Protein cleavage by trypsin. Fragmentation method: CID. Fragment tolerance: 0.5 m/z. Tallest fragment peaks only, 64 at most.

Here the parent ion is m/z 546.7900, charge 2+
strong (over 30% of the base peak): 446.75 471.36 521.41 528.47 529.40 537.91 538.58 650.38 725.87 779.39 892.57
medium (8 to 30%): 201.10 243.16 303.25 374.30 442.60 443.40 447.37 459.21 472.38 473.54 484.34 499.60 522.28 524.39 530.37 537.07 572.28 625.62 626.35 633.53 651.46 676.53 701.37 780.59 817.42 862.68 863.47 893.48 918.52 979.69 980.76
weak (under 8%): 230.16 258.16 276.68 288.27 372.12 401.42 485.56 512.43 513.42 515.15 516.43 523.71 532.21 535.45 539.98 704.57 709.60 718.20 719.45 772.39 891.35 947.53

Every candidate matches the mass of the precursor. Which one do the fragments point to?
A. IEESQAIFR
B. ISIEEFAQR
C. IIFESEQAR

Answer: B
Matching b and y ions: 5 for A, 13 for B and 4 for C.

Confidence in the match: 99%
Labelled peaks:
- b(2), 201.10
- y(2), 303.25
- y(3), 374.30
- y(7)^2, 446.75
- y(4), 521.41
- y(4) iso1, 522.28
- precursor-18^2, 537.91
- b(5), 572.28
- y(5), 650.38
- y(5) iso1, 651.46
- b(6)-18, 701.37
- b(6), 719.45
- b(7)-18, 772.39
- y(6), 779.39
- y(7), 892.57
- y(7) iso1, 893.48
- b(8), 918.52
- y(8), 979.69
- y(8) iso1, 980.76